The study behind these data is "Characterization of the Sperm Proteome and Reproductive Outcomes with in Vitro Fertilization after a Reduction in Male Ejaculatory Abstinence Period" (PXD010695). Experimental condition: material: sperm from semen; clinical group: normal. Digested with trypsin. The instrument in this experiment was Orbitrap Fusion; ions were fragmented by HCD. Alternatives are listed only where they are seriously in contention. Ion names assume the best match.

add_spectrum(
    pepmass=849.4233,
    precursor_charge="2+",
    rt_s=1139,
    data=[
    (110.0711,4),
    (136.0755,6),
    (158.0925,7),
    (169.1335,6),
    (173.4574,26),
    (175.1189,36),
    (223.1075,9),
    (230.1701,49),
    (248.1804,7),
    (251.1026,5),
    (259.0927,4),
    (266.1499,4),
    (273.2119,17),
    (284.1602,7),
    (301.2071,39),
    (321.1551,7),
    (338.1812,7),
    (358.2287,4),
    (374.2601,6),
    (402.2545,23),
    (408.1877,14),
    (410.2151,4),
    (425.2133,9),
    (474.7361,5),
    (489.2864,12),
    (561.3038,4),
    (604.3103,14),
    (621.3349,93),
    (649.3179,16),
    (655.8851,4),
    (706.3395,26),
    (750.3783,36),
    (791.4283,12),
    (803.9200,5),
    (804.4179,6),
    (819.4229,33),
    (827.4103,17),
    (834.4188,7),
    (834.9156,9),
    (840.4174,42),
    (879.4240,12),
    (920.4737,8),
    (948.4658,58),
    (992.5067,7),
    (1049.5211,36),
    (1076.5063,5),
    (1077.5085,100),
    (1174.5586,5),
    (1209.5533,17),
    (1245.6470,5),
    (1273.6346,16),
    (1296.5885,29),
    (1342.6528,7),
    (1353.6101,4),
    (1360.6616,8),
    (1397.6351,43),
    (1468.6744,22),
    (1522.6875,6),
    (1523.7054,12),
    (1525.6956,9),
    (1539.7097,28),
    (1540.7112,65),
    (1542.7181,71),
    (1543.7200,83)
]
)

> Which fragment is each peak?
1077.5085 -> b8, 621.3349 -> y5, 948.4658 -> b7, 230.1701 -> whole tag, 1397.6351 -> y12, 840.4174 -> precursor-H2O 2+, 301.2071 -> b1, 1049.5211 -> y9, 175.1189 -> y1, 750.3783 -> y6, 819.4229 -> b6, 1296.5885 -> y11, 706.3395 -> b5, 402.2545 -> b2, 273.2119 -> a1, 1209.5533 -> y10, 1273.6346 -> b10, 649.3179 -> b4, 408.1877 -> y3-NH3, 604.3103 -> y5-NH3, 489.2864 -> b3, 879.4240 -> y7, 791.4283 -> a6, 425.2133 -> y3, 223.1075 -> internal SY-CO, 920.4737 -> a7, 1360.6616 -> b11, 321.1551 -> y2-NH3, 338.1812 -> y2, 158.0925 -> y1-NH3, 284.1602 -> internal PVS, 992.5067 -> y8, 1342.6528 -> b11-H2O, 374.2601 -> a2, 136.0755 -> Imm-Y, 1174.5586 -> b9, 251.1026 -> internal SY, 259.0927 -> internal EE, 266.1499 -> internal PVS-H2O

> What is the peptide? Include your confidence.
(+229.16)-ATSC(+57.02)GLEEPVSYR [near certain]